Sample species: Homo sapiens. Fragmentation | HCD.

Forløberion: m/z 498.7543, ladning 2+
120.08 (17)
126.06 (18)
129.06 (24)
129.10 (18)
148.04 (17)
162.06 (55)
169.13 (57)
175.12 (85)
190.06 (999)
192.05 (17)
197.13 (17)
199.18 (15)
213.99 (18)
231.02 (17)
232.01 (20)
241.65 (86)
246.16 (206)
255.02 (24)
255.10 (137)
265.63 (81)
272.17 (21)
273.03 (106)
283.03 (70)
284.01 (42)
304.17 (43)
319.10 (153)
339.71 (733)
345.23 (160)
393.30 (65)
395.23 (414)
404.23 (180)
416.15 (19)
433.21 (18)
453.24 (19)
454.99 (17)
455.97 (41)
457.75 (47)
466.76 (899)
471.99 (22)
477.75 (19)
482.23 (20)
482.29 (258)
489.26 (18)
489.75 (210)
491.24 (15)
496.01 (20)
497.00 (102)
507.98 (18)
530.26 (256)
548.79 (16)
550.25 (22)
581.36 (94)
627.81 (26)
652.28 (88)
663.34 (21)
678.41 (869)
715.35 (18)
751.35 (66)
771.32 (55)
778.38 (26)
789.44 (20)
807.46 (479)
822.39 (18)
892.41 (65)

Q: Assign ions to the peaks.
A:
- 162.06: a1+
- 169.13: int. PV-CO
- 175.12: y1+
- 190.06: b1+
- 197.13: int. PV
- 241.65: y4++
- 246.16: y2+
- 255.10: b2-CH4SO+
- 319.10: b2+
- 339.71: y6++
- 345.23: y3+
- 395.23: y7-H2O++
- 404.23: y7++
- 416.15: b3+
- 466.76: prec-CH4SO++
- 482.29: y4+
- 489.75: prec-H2O++
- 581.36: y5+
- 652.28: b5+
- 678.41: y6+
- 751.35: b6+
- 789.44: y7-H2O+
- 807.46: y7+
- 822.39: b7+

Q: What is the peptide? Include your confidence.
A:
* [Acetyl]-M[Oxidation]EPVHVAR	0.99

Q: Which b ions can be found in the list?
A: b1, b2, b3, b5, b6 and b7.

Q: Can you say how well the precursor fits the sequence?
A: The calculated m/z comes out at 498.7502, for an error of +8.2 ppm.